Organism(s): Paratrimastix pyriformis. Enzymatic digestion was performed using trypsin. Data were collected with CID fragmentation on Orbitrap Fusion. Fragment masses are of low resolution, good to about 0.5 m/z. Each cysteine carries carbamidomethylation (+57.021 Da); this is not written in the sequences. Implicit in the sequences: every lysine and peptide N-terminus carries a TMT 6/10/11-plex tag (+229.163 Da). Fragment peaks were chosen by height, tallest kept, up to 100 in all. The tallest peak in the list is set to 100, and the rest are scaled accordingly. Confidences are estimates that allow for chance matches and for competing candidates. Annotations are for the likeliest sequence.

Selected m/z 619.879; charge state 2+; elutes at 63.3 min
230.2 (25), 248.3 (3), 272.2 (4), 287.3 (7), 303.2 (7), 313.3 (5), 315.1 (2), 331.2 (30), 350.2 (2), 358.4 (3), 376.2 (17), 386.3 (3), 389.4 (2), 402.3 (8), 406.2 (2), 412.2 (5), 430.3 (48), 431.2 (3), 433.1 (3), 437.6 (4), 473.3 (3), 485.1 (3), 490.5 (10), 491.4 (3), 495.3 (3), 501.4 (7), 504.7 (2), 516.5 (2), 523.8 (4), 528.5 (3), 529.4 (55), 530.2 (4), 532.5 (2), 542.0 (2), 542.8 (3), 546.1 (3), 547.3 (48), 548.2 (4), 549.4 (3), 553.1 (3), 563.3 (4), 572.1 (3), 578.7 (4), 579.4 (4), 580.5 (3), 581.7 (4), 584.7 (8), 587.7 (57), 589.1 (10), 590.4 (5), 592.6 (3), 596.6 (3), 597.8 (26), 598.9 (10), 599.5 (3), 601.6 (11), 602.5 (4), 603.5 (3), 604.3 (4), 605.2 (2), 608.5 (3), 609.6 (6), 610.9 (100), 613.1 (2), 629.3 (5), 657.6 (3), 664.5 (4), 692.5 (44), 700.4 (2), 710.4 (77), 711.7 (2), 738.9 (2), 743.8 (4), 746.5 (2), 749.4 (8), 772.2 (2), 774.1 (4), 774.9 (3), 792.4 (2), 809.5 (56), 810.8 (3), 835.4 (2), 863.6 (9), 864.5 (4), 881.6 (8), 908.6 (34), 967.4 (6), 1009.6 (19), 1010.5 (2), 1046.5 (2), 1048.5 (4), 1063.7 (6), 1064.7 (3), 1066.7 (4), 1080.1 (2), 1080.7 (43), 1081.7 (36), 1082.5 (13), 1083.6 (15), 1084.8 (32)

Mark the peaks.
376.2 y1
490.5 y2
547.3 y3
710.4 y4
809.5 y5
908.6 y6
331.2 b1
430.3 b2
529.4 b3
692.5 b4
749.4 b5
863.6 b6
473.3 y2-NH3
412.2 b2-H2O
303.2 a1
402.3 a2
501.4 a3
610.9 precursor-H2O++
431.2 b2 M+1
491.4 y2 M+1
530.2 b3 M+1
548.2 y3 M+1
864.5 b6 M+1

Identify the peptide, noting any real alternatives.
TVVYGNK
Confidence: 0.99

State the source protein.
Insoluble matrix shell protein 1 (PAPYR_6279, A0ABQ8UFJ8), residues 564 to 570.

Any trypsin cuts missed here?
No, none.

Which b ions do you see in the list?
b1, b2, b3, b4, b5 and b6.